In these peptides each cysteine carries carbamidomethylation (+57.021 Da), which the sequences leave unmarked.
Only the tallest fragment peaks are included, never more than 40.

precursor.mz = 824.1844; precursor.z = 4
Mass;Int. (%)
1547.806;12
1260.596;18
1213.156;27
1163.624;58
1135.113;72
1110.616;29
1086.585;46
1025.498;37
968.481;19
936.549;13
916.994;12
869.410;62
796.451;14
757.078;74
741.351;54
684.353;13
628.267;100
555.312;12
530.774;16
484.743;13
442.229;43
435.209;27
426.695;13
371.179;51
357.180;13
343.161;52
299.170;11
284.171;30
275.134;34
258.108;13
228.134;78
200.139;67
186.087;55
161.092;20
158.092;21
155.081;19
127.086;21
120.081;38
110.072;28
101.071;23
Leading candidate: HTSTSNIQVGPPELTAISNHVSSPLELSIHK
Posterior probability: 90%
Formula: C143H233N41O48
Error: +1.0 ppm
Explained intensity: 72%
Bond coverage: 11 of 30
Order not shown by the fragments: H1-N6, P12-L14, T15-I17, S18-V21, P24-I29, H30-K31
Peak labels:
284.171 y2
936.549 y8
1110.616 y10
1547.806 y14
916.994 y17++
1086.585 y20++
1135.113 y21++
757.078 y21+++
1163.624 y22++
1213.156 y23++
628.267 b6
741.351 b7
371.179 b7++
869.410 b8
435.209 b8++
968.481 b9
484.743 b9++
1025.498 b10
426.695 b8-NH3++
127.086 internal-GP-CO
155.081 internal-GP
200.139 internal-NI-CO
228.134 internal-NI
101.071 immonium Q
110.072 immonium H

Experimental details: The sample was taken from Mus musculus. Recorded for this sample: strain: mHippoE-2; material: hippocampal cell line lysate; extract: RNA pulldown, streptavidin-agarose, biotin elution. Peptides were generated by digestion with trypsin. Tandem mass spectra were obtained on Q Exactive HF.